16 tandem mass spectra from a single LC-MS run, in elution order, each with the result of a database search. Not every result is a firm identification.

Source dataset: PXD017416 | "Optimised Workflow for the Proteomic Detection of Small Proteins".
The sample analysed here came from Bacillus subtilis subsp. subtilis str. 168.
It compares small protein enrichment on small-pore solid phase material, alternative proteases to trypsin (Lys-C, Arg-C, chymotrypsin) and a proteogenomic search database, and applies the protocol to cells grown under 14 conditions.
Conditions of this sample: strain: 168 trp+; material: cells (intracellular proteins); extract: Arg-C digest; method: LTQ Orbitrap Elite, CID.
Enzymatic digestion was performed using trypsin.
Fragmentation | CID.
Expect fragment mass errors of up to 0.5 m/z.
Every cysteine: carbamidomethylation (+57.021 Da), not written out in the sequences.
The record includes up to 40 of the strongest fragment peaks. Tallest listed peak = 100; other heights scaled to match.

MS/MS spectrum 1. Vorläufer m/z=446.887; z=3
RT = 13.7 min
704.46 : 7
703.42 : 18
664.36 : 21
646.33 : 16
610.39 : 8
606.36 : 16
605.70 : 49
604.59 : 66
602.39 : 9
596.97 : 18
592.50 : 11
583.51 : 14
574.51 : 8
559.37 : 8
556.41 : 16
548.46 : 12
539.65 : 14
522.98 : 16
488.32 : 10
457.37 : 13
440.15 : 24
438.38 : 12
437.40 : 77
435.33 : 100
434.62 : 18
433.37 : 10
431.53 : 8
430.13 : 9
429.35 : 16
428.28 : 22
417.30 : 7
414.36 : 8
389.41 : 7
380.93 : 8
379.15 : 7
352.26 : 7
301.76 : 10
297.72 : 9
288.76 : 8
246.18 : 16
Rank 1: KDQMIEHTISH
Confidence: near certain, 98%
Chemical formula: C56H91N17O19S
Protein: DNA-directed RNA polymerase subunit omega (rpoZ, O35011)
Termini: one end was not made by the enzyme
Residues whose order the peaks leave open: K1-D2, Q3-E6, T8-S10
Identified fragments:
* 288.76 = y5-H2O 2+
* 297.72 = y5 2+
* 457.37 = y4
* 548.46 = y9 2+
* 592.50 = b10 2+

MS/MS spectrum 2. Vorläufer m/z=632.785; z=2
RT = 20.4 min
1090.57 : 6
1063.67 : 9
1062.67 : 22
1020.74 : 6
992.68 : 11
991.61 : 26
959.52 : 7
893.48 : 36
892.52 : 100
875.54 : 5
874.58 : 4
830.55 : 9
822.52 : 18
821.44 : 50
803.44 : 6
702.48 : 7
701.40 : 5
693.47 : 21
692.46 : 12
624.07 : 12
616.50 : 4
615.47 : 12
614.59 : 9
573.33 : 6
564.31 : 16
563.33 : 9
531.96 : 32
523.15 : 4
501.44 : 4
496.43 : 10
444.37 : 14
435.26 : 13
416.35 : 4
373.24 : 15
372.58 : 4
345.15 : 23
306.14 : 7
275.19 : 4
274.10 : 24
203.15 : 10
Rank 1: AMAVAQ[Deamidated]EQEMR
Confidence: toss-up, 60%
Other contenders: AMAVAQEQ[Deamidated]EMR (long shot, 35%)
Protein: Flotillin-like protein FloA (floA, P54466)
Identified fragments, taking the likeliest candidate:
* 203.15 = b2
* 274.10 = b3
* 306.14 = y2
* 373.24 = b4
* 416.35 = a5
* 435.26 = y3
* 444.37 = b5
* 496.43 = y8 2+
* 531.96 = y9 2+
* 563.33 = y4
* 573.33 = b6
* 624.07 = prec-H2O 2+
* 692.46 = y5
* 702.48 = b7
* 803.44 = y6-H2O
* 821.44 = y6
* 822.52 = y6 isotope
* 830.55 = b8
* 874.58 = y7-H2O
* 875.54 = y7-NH3
* 892.52 = y7
* 893.48 = y7 isotope
* 959.52 = b9
* 991.61 = y8
* 992.68 = y8 isotope
* 1062.67 = y9
* 1063.67 = y9 isotope
* 1090.57 = b10

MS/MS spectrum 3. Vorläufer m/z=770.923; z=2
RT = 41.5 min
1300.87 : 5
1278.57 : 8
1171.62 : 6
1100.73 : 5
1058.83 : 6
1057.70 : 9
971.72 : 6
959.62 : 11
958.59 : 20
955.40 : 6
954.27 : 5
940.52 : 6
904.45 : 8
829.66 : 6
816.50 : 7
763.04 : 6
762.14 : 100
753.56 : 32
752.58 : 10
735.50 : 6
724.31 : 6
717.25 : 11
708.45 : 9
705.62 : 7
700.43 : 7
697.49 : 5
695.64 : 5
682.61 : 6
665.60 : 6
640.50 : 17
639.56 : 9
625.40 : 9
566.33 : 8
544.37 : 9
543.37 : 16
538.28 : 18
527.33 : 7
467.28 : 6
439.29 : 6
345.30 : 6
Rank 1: QLNQVEEELIVVK
Confidence: very likely, 90%
Chemical formula: C68H117N17O23
Protein: ATP synthase subunit delta (atpH, P37811)
Termini: one end was not made by the enzyme
Residues whose order the peaks leave open: Q1-Q4, E8-I10, V11-K13
Identified fragments:
* 345.30 = y3
* 467.28 = b4-NH3
* 566.33 = b5-NH3
* 682.61 = y6-H2O
* 700.43 = y6
* 762.14 = prec-H2O 2+
* 829.66 = y7
* 940.52 = y8-H2O
* 958.59 = y8
* 959.62 = y8 isotope
* 1057.70 = y9
* 1058.83 = y9 isotope
* 1278.57 = b11-NH3

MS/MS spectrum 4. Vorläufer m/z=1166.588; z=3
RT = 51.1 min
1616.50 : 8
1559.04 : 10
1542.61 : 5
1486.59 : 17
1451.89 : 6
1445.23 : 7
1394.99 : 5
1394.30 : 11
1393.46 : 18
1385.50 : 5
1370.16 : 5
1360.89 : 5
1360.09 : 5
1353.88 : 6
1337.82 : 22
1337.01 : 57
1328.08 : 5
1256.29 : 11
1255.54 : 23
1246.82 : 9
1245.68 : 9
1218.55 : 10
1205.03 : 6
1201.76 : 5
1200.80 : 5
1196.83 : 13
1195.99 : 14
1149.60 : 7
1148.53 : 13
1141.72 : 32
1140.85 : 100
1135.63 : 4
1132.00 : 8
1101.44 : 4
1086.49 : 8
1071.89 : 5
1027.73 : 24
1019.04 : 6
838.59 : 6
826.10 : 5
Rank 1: GPIDGSWIYTQPEPYNIN[Deamidated]GETVQVYKTGITR
Confidence: toss-up, 60%
Other contenders: GPIDGSWIYTQPEPYN[Deamidated]INGETVQVYKTGITR (long shot, 10%); GPIDGSWIYTQPEPYNINGETVQ[Deamidated]VYKTGITR (long shot, 5%); something unlisted (long shot, 25%)
Identified fragments, taking the likeliest candidate:
* 838.59 = y7
* 1027.73 = y18 2+
* 1132.00 = y20-NH3 2+ or y20-H2O 2+
* 1140.85 = y20 2+
* 1195.99 = y21-H2O 2+ or y21-NH3 2+
* 1218.55 = b11
* 1255.54 = y22 2+
* 1337.01 = y23 2+
* 1393.46 = y24 2+
* 1451.89 = y13
* 1486.59 = y25 2+

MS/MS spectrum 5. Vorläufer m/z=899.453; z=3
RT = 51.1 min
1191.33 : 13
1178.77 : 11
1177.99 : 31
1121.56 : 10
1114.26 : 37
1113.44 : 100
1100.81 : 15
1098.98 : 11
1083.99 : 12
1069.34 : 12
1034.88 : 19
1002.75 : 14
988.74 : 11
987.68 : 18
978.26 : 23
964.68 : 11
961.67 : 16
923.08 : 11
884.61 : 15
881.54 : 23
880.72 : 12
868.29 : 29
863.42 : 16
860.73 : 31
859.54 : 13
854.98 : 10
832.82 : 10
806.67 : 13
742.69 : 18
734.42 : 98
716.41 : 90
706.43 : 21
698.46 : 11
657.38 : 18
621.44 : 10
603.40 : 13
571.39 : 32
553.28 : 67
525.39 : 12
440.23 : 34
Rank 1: AENNAKSFVPYMDKIQEVVSNVGR picked at isotope +1
Confidence: toss-up, 60%
Other contenders: AENNAKSFVPYMDKIQEVVSN[Deamidated]VGR (long shot, 15%); AENNAKSFVPYMDKIQ[Deamidated]EVVSNVGR (long shot, 5%); AEN[Deamidated]NAKSFVPYMDKIQEVVSNVGR (long shot, 5%); something unlisted (long shot, 15%)
Protein: ATP synthase gamma chain (atpG, P37810)
Identified fragments, taking the likeliest candidate:
* 698.46 = b7-NH3
* 734.42 = b13 2+
* 832.82 = y22 3+
* 854.98 = b15 2+
* 859.54 = y8
* 868.29 = y15 2+
* 961.67 = b9
* 987.68 = y9
* 988.74 = y9 isotope
* 1034.88 = y18 2+
* 1098.98 = y19 2+
* 1100.81 = y10
* 1191.33 = y21 2+

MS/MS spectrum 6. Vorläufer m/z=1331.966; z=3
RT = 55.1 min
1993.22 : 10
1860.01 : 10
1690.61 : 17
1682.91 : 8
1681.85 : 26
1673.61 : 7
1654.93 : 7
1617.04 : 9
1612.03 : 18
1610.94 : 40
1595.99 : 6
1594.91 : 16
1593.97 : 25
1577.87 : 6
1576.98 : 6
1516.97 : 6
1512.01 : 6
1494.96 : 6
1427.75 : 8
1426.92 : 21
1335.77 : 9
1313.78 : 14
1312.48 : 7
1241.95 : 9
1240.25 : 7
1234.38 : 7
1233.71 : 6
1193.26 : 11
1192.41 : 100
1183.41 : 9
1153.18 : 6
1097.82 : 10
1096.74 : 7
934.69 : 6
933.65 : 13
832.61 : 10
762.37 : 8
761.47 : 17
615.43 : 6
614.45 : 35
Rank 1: QFPEEYTKNLFNVPETSSNLDINSEYTAFPVENR picked at isotope +1
Confidence: long shot, 35%
Other contenders: QFPEEYTKNLFNVPETSSN[Deamidated]LDINSEYTAFPVENR (long shot, 15%); QFPEEYTKN[Deamidated]LFNVPETSSNLDINSEYTAFPVENR (long shot, 10%); Q[Deamidated]FPEEYTKNLFNVPETSSNLDINSEYTAFPVENR (long shot, 10%); something unlisted (long shot, 30%)
Identified fragments, taking the likeliest candidate:
* 614.45 = y5
* 615.43 = y5 isotope
* 761.47 = y6
* 762.37 = y6 isotope
* 832.61 = y7
* 933.65 = y8
* 934.69 = y8 isotope
* 1096.74 = y9
* 1183.41 = y21-H2O 2+
* 1192.41 = y21 2+
* 1233.71 = b10-NH3
* 1240.25 = y32 3+
* 1241.95 = y22 2+
* 1426.92 = y12
* 1427.75 = y12 isotope
* 1494.96 = b12-NH3
* 1512.01 = b12
* 1593.97 = b13-NH3
* 1594.91 = b13-NH3 isotope
* 1610.94 = b13
* 1612.03 = b13 isotope
* 1617.04 = b28 2+
* 1654.93 = y14
* 1690.61 = b29 2+

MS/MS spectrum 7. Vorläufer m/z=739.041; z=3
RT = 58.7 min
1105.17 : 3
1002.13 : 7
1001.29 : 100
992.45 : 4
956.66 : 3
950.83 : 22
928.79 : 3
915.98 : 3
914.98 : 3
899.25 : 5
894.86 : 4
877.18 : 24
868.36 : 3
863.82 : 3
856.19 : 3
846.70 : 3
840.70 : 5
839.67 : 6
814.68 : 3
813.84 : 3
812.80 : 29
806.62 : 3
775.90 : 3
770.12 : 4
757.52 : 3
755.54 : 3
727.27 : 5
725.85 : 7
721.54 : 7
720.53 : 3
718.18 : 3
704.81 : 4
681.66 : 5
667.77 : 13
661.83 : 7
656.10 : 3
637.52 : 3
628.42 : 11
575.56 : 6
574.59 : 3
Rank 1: TITFQDFNLSSDLMKAIN[Deamidated]R
Confidence: toss-up, 55%
Other contenders: TITFQDFN[Deamidated]LSSDLMKAINR (long shot, 20%); something unlisted (long shot, 25%)
Identified fragments, taking the likeliest candidate:
* 667.77 = y17 3+
* 755.54 = y13 2+
* 812.80 = y14 2+
* 877.18 = y15 2+
* 950.83 = y16 2+
* 1001.29 = y17 2+

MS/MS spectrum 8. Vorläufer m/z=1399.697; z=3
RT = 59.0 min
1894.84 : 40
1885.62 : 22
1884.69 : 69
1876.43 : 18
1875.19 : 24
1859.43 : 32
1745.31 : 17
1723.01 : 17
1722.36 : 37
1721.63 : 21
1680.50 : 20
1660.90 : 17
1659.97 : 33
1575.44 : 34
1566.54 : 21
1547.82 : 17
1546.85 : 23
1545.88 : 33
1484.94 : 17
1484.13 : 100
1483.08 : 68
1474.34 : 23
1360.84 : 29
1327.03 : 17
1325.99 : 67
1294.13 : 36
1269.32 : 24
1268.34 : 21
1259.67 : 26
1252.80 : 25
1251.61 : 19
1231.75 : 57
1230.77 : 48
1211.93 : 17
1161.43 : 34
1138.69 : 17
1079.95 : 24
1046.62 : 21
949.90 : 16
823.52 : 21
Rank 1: KGLEPVEPREDYGIAENFLYTLN[Deamidated]GEEPSPIEVEAFNK picked at isotope +2
Confidence: likely, 65%
Other contenders: KGLEPVEPREDYGIAEN[Deamidated]FLYTLNGEEPSPIEVEAFNK picked at isotope +2 (long shot, 25%)
Protein: Citrate synthase 2 (citZ, P39120)
Identified fragments, taking the likeliest candidate:
* 949.90 = b17 2+ or y8
* 1046.62 = y9
* 1079.95 = b19 2+
* 1161.43 = b20 2+
* 1211.93 = b21 2+
* 1230.77 = y11
* 1268.34 = b22 2+
* 1325.99 = b23 2+
* 1474.34 = b26-H2O 2+
* 1483.08 = b26 2+
* 1545.88 = y14
* 1546.85 = y14 isotope
* 1566.54 = b28-H2O 2+
* 1575.44 = b28 2+
* 1680.50 = b30 2+
* 1745.31 = b31 2+
* 1875.19 = y17
* 1884.69 = y33 2+
* 1894.84 = b34 2+

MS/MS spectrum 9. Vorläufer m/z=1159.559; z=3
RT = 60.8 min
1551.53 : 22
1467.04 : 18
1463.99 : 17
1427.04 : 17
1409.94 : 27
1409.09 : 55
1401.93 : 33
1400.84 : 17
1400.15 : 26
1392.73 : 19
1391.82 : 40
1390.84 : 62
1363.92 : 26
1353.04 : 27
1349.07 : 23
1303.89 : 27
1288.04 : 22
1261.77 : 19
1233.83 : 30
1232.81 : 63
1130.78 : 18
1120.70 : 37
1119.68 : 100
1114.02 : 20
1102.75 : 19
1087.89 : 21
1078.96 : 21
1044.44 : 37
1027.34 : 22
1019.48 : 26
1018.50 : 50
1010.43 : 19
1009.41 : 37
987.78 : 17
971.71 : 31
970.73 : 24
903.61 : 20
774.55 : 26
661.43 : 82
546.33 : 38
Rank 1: AGNTGTQDKATDLQSIQDEISALTDEIDGISNR
Confidence: very likely, 90%
Chemical formula: C141H234N42O60
Protein: Flagellin (hag, P02968)
Termini: one end was not made by the enzyme
Residues whose order the peaks leave open: A1-L13, S15-E19, G29-I30, S31-R33
Identified fragments:
* 546.33 = y5
* 661.43 = y6
* 774.55 = y7
* 903.61 = y8
* 987.78 = b19 2+
* 1018.50 = y9
* 1019.48 = y9 isotope
* 1044.44 = b20 2+
* 1087.89 = b21 2+
* 1102.75 = y20 2+
* 1119.68 = y10
* 1120.70 = y10 isotope
* 1232.81 = y11
* 1233.83 = y11 isotope
* 1288.04 = b25 2+
* 1303.89 = y12
* 1390.84 = y13
* 1391.82 = y13 isotope
* 1400.15 = b27-H2O 2+ or b27-NH3 2+
* 1401.93 = b14
* 1409.09 = b27 2+
* 1551.53 = b30 2+

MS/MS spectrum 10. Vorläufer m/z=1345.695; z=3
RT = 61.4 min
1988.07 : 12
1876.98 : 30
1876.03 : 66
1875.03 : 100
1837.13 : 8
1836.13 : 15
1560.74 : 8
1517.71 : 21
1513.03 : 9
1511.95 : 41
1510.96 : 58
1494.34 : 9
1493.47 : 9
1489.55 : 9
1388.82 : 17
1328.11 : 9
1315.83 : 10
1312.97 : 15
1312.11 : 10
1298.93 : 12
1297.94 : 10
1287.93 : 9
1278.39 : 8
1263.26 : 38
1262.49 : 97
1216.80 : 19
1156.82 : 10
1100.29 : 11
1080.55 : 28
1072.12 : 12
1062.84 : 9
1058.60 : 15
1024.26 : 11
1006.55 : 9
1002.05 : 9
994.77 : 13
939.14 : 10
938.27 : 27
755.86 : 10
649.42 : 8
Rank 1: AQGEKITVSNGVLNVPN[Deamidated]NPIIPFIEGDGTGPDIWNAASK picked at isotope +1
Confidence: long shot, 35%
Other contenders: AQGEKITVSNGVLNVPNN[Deamidated]PIIPFIEGDGTGPDIWNAASK picked at isotope +1 (long shot, 25%); AQGEKITVSNGVLNVPNNPIIPFIEGDGTGPDIWNAASK picked at isotope +2 (long shot, 15%); AQGEKITVSN[Deamidated]GVLNVPNNPIIPFIEGDGTGPDIWNAASK picked at isotope +1 (long shot, 10%); something unlisted (long shot, 15%)
Protein: Isocitrate dehydrogenase [NADP] (icd, P39126)
Identified fragments, taking the likeliest candidate:
* 649.42 = b13 2+
* 938.27 = y18 2+
* 994.77 = y19 2+
* 1024.26 = b20 2+
* 1058.60 = y10
* 1080.55 = b21 2+
* 1156.82 = y22 2+
* 1216.80 = y12
* 1262.49 = y24 2+
* 1297.94 = b13
* 1312.11 = y25 2+
* 1388.82 = y14
* 1510.96 = b15
* 1511.95 = b15 isotope
* 1517.71 = y15
* 1560.74 = y30 2+
* 1875.03 = y18
* 1876.03 = y18 isotope
* 1988.07 = y19

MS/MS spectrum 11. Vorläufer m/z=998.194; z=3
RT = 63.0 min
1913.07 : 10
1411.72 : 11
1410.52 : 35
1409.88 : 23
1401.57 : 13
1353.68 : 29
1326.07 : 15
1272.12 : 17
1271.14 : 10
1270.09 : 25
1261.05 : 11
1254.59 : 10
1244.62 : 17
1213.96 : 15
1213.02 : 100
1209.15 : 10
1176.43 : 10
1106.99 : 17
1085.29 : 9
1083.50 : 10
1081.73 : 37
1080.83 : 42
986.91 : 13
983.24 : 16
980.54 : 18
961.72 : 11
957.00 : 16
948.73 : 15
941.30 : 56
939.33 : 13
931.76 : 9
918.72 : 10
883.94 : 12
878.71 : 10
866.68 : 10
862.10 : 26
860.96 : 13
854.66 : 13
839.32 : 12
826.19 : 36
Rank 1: NNILSQASQAMLAQAN[Deamidated]QQPQNVLQLLR
Confidence: long shot, 30%
Other contenders: NNILSQASQAMLAQANQ[Deamidated]QPQNVLQLLR (long shot, 25%); NNILSQASQAMLAQ[Deamidated]ANQQPQNVLQLLR (long shot, 15%); NNILSQASQAMLAQANQQ[Deamidated]PQNVLQLLR (long shot, 5%); something unlisted (long shot, 25%)
Identified fragments, taking the likeliest candidate:
* 826.19 = y14 2+
* 957.00 = b18 2+
* 1080.83 = y9
* 1083.50 = y19 2+
* 1176.43 = b22 2+
* 1270.09 = y23 2+
* 1353.68 = b25 2+
* 1409.88 = b26 2+
* 1913.07 = b18

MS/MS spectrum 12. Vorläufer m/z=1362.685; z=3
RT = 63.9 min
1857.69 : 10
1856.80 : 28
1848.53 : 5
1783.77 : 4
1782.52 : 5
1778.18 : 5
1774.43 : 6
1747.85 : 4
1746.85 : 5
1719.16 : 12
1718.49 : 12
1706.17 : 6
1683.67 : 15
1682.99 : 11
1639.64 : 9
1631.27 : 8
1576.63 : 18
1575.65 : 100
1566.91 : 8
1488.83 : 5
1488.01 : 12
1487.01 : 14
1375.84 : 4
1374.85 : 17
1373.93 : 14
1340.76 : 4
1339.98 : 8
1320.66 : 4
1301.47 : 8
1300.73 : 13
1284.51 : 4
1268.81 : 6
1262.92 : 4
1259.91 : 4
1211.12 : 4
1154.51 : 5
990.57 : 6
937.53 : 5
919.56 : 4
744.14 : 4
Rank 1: M[Oxidation]NIFEASQPNFLEQ[Deamidated]LDLSKYTLLPNTAGASTAEEAVR
Confidence: long shot, 30%
Other contenders: M[Oxidation]NIFEASQPNFLEQLDLSKYTLLPN[Deamidated]TAGASTAEEAVR (long shot, 20%); M[Oxidation]NIFEASQPN[Deamidated]FLEQLDLSKYTLLPNTAGASTAEEAVR (long shot, 15%); something unlisted (long shot, 35%)
Identified fragments, taking the likeliest candidate:
* 744.14 = y15 2+
* 919.56 = b8-H2O
* 937.53 = b8
* 990.57 = y10
* 1154.51 = y22 2+
* 1211.12 = y23 2+
* 1300.73 = b22 2+
* 1339.98 = y25 2+
* 1373.93 = y14
* 1487.01 = y15
* 1488.01 = y15 isotope
* 1575.65 = y29 2+
* 1639.64 = y30 2+
* 1682.99 = y31 2+ or y17-H2O
* 1718.49 = y32 2+
* 1856.80 = y34 2+

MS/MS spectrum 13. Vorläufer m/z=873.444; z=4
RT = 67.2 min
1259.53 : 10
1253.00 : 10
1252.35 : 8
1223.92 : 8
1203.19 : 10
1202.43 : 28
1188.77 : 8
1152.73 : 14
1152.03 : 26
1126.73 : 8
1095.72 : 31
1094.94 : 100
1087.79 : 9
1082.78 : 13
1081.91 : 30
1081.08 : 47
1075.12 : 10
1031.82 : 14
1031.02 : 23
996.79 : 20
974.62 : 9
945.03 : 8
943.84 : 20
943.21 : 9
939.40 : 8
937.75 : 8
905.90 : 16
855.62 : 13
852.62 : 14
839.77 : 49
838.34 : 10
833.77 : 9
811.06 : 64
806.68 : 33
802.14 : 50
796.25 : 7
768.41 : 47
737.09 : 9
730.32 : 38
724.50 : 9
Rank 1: YSPDSIIVVLTN[Deamidated]PVDAMTYAVYKESGFPKER
Confidence: long shot, 35%
Other contenders: YSPDSIIVVLTNPVDAMTYAVYKESGFPKER picked at isotope +1 (long shot, 25%); something unlisted (toss-up, 40%)
Identified fragments, taking the likeliest candidate:
* 730.32 = y19 3+
* 768.41 = y20 3+
* 796.25 = y21-H2O 3+
* 802.14 = y21 3+
* 839.77 = y22 3+
* 905.90 = y24 3+
* 943.84 = y25 3+
* 974.62 = b9
* 996.79 = y17 2+
* 1081.08 = y29 3+
* 1087.79 = b10
* 1094.94 = y19 2+
* 1152.03 = y20 2+
* 1188.77 = b11
* 1202.43 = y21 2+
* 1259.53 = y22 2+

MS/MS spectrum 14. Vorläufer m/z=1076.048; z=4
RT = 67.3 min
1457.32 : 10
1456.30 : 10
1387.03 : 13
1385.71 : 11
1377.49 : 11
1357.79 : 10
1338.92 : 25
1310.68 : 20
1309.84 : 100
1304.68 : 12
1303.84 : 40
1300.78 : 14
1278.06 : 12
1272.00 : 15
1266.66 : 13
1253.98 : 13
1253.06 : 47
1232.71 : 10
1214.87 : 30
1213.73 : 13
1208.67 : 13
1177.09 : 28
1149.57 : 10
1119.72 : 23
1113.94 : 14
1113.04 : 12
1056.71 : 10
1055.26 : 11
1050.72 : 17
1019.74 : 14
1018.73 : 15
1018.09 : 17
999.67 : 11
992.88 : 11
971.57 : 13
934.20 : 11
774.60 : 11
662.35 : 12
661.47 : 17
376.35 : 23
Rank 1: VRELVVQAGNTGTQDKATDLQSIQDEISALTDEIDGISNR picked at isotope +1
Confidence: long shot, 30%
Other contenders: VRELVVQAGNTGTQ[Deamidated]DKATDLQSIQDEISALTDEIDGISNR (long shot, 15%); VRELVVQ[Deamidated]AGNTGTQDKATDLQSIQDEISALTDEIDGISNR (long shot, 10%); VRELVVQAGN[Deamidated]TGTQDKATDLQSIQDEISALTDEIDGISNR (long shot, 10%); something unlisted (long shot, 35%)
Identified fragments, taking the likeliest candidate:
* 376.35 = y3
* 661.47 = y6
* 774.60 = y7
* 992.88 = b19 2+ or y27 3+
* 1018.73 = y9
* 1113.04 = b21 2+
* 1119.72 = y10
* 1232.71 = y11
* 1303.84 = y12
* 1304.68 = y12 isotope
* 1357.79 = y25-H2O 2+

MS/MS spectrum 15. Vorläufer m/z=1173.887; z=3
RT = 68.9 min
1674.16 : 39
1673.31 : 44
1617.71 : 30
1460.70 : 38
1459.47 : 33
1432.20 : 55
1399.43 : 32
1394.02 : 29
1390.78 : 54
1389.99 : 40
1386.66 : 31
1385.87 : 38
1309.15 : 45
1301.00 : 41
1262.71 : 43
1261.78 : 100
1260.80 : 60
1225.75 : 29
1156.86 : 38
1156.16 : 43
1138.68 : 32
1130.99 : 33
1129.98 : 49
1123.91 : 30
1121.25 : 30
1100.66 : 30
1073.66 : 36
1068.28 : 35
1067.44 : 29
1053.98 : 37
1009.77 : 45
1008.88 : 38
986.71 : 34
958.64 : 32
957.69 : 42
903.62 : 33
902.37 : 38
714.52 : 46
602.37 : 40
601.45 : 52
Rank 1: MSDLLQ[Deamidated]DVNQQLDQTANTLESTDQDIAN[Deamidated]QIR
Confidence: long shot, 15%
Other contenders: MSDLLQ[Deamidated]DVNQQLDQTANTLESTDQDIANQ[Deamidated]IR (long shot, 10%); MSDLLQ[Deamidated]DVNQQLDQTANTLESTDQ[Deamidated]DIANQIR (long shot, 10%); MSDLLQDVNQQ[Deamidated]LDQTANTLESTDQDIAN[Deamidated]QIR (long shot, 5%); something unlisted (toss-up, 60%)
Identified fragments, taking the likeliest candidate:
* 903.62 = b8
* 1008.88 = b18 2+
* 1067.44 = y19 2+
* 1073.66 = y9
* 1121.25 = b20-H2O 2+
* 1123.91 = y20 2+
* 1129.98 = b20 2+
* 1261.78 = y11
* 1262.71 = y11 isotope
* 1309.15 = y23 2+
* 1390.78 = y12
* 1394.02 = b25-H2O 2+
* 1673.31 = b30 2+

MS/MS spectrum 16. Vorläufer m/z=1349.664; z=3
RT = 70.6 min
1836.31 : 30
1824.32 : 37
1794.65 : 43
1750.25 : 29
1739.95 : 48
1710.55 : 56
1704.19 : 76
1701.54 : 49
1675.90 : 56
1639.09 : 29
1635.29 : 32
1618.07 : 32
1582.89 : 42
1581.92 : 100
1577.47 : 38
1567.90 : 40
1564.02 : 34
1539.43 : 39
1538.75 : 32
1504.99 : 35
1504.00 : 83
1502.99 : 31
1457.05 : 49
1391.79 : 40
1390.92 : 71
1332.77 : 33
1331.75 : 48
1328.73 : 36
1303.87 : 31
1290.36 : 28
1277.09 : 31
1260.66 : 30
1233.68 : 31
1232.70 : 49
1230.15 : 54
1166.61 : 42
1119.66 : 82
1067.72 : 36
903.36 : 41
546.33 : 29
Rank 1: ELVVQAGN[Deamidated]TGTQDKATDLQSIQ[Deamidated]DEISALTDEIDGISNR
Confidence: long shot, 15%
Other contenders: ELVVQAGN[Deamidated]TGTQDKATDLQ[Deamidated]SIQDEISALTDEIDGISNR (long shot, 15%); ELVVQAGN[Deamidated]TGTQDKATDLQSIQDEISALTDEIDGISNR picked at isotope +1 (long shot, 15%); ELVVQAGN[Deamidated]TGTQ[Deamidated]DKATDLQSIQDEISALTDEIDGISNR (long shot, 15%); something unlisted (toss-up, 40%)
Identified fragments, taking the likeliest candidate:
* 546.33 = y5
* 903.36 = y8
* 1119.66 = y10
* 1232.70 = y11
* 1233.68 = y11 isotope
* 1303.87 = y12
* 1390.92 = y13
* 1391.79 = y13 isotope
* 1504.00 = y14
* 1504.99 = y14 isotope
* 1539.43 = y28 2+
* 1567.90 = y29 2+
* 1675.90 = y31 2+
* 1704.19 = y32 2+
* 1739.95 = y33 2+
* 1836.31 = b35 2+